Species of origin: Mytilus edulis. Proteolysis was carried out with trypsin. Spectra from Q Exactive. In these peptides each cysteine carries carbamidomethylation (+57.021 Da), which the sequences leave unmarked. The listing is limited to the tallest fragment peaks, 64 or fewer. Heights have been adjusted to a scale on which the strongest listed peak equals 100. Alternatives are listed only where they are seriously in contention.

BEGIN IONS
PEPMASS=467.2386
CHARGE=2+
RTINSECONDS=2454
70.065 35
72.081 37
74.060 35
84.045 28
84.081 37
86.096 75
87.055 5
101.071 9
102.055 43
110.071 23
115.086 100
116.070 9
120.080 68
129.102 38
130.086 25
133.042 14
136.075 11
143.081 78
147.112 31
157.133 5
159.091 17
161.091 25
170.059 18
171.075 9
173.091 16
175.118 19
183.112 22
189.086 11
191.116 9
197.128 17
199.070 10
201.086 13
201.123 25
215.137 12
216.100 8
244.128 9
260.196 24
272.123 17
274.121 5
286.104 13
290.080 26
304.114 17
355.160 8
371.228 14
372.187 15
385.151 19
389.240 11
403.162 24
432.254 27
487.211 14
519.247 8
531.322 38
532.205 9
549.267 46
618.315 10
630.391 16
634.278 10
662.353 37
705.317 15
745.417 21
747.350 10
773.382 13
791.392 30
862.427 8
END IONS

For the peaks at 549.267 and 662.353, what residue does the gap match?
The residue matching the gap of 113.086 is leucine or isoleucine (L/I), residue mass 113.084.

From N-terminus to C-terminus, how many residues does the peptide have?
Number of residues: 8.

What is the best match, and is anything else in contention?
AAEICELK
Probability correct: 0.99
Runners-up: none in contention

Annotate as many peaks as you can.
immonium E-H2O	84.05
immonium K-NH3	84.08
immonium L/I	86.10
immonium E	102.06
a2	115.09
y1-H2O	129.10
y1-NH3	130.09
immonium C(cam)	133.04
b2	143.08
y1	147.11
a3	244.13
y2	260.20
b3	272.12
y3-H2O	371.23
int. EIC-H2O	385.15
y3	389.24
int. EIC	403.16
int. EICE	532.21
y4	549.27
y5	662.35
y6-H2O	773.38
y6	791.39
y7	862.43
Probably co-isolated: TSDVVGSIR, charge 2, m/z 467.25; its peaks: y1 175.12, b2 189.09, b3 304.11, y4 432.25, y5 531.32, y6 630.39, y7 745.42